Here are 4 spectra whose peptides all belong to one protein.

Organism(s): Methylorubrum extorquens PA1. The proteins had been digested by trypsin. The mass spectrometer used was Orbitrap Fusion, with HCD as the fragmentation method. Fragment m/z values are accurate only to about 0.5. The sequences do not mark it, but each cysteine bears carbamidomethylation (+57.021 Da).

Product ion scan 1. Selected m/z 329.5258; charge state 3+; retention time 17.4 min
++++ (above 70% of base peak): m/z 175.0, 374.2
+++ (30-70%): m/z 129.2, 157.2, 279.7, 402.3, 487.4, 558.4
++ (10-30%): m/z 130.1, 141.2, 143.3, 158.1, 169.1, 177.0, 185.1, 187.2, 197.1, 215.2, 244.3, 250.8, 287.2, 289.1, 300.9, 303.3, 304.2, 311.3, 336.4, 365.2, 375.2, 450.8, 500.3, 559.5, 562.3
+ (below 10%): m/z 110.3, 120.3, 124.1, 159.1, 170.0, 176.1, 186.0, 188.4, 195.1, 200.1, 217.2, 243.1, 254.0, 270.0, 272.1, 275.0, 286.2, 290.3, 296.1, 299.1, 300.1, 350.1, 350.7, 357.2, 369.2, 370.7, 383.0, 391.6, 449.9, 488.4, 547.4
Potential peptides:
  EGEIAIAKR (confidence 99%)
Peak assignments:
y(1)-H2O	157.2
b(2)-H2O	169.1
y(1)	175.0
b(2)	187.2
b(4)++	215.2
y(4)++	244.3
b(5)++	250.8
y(5)++	279.7
y(2)	303.3
y(6)++	336.4
y(3)	374.2
y(3) iso1	375.2
y(4)	487.4
y(4) iso1	488.4
b(5)	500.3
y(5)	558.4
y(5) iso1	559.5

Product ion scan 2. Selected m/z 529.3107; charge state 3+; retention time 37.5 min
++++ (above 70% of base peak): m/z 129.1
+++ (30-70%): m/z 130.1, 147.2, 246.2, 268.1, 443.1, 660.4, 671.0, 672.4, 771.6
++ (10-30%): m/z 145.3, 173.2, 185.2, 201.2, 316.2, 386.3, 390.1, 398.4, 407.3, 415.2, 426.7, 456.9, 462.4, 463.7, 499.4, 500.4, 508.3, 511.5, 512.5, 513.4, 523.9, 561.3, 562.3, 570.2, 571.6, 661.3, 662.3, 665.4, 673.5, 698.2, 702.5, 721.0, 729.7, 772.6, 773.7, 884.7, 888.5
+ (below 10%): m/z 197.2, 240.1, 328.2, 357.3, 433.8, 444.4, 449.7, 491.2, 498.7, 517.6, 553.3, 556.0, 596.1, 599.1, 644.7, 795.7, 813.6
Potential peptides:
  KQAELKDIVVTDVK (confidence 99%)
Peak assignments:
y(1)-H2O or b(2)++	129.1
y(1)	147.2
b(2)-NH3	240.1
y(2)	246.2
b(3)	328.2
b(7)++	407.3
y(4)	462.4
b(8)++	463.7
b(5)-NH3	553.3
y(5)	561.3
y(5) iso1	562.3
b(5)	570.2
y(6)	660.4
y(6) iso1	661.3
y(12)++	665.4
b(12)++	671.0
y(13)++	729.7
y(8)	888.5

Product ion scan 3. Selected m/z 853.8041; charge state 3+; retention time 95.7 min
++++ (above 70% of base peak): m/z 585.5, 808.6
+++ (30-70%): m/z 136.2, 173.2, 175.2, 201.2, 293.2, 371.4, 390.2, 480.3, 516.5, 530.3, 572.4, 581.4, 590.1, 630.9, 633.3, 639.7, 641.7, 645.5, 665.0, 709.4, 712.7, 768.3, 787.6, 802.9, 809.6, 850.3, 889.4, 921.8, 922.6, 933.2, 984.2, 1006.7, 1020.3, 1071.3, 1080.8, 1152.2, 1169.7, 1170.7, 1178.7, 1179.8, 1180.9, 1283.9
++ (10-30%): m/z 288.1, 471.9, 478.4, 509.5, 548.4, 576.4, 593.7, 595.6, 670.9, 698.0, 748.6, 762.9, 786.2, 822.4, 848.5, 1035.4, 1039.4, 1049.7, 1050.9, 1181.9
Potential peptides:
  SLSLNANRIEALVEQLYDINKR (confidence 99%)
Peak assignments:
imm Y	136.2
a(2)	173.2
y(1)	175.2
b(2)	201.2
b(3)	288.1
y(4)	530.3
b(11)-H2O++	576.4
b(11)++	585.5
y(9)++	590.1
y(5)	645.5
y(6)	808.6
y(6) iso1	809.6
y(7) or y(15)-H2O++	921.8
y(8)	1049.7
b(11)	1169.7
y(9)	1178.7

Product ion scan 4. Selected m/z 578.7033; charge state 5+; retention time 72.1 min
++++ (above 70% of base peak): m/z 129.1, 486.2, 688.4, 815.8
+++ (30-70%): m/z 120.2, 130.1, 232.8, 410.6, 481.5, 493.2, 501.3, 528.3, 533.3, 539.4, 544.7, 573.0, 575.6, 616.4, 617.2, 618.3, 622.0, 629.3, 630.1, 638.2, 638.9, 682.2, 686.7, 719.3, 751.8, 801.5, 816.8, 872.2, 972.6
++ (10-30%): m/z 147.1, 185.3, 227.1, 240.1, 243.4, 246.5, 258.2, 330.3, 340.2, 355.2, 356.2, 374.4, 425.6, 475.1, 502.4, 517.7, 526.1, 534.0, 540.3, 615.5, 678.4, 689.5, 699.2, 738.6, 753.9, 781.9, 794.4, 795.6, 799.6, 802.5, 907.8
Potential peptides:
  QMLHEIGREPTPEELAEKLAMPLEK (confidence 99%)
Peak assignments:
y(1)-H2O	129.1
y(1)	147.1
b(3)-H2O	355.2
b(3)-NH3	356.2
y(4)	486.2
y(14)+++	533.3
y(5)	617.2
y(6)	688.4
y(6) iso1	689.5
y(21)+++	794.4
y(14)++	799.6
y(7)	801.5
y(7) iso1	802.5

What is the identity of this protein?
RNA polymerase sigma factor RpoD (rpoD, A0A2N9AYB8).

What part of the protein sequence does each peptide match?
EGEIAIAKR (151-159), KQAELKDIVVTDVK (297-310), SLSLNANRIEALVEQLYDINKR (311-332), QMLHEIGREPTPEELAEKLAMPLEK (522-546).

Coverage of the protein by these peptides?
70 of 666 amino acid residues (11%).